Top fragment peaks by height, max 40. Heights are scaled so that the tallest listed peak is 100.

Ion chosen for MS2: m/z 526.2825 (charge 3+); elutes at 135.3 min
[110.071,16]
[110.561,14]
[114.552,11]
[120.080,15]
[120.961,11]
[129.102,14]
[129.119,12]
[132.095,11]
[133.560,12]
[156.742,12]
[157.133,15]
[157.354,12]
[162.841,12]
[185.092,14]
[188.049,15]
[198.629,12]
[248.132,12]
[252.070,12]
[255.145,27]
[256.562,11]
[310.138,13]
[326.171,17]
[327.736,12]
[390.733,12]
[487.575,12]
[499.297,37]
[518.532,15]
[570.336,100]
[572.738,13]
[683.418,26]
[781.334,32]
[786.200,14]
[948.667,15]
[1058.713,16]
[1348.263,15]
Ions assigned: 185.092 a(2), 255.145 y(2)-NH3, 310.138 b(3), 326.171 int. PDI, 499.297 y(4), 570.336 y(5), 683.418 y(6), 781.334 b(7)
Candidate: DPPDIENILALNPR (prob. 90%)
Monoisotopic mass: 1575.8257 Da
Mass error: -0.0 ppm
Bond coverage: 5 of 13
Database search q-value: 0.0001
Protein match: Dihydropyrimidine dehydrogenase [NADP(+)] (DPYD, A0A671UTQ1)
Stretches of unproven order: D1-P3, D4-N7, L11-R14

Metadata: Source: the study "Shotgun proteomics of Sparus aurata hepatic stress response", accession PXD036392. Sample origin: Sparus aurata. Recorded for this sample: material: liver; trial: overcrowding; time: 54 days. Cleavage enzyme: trypsin. For these measurements the instrument was Q Exactive.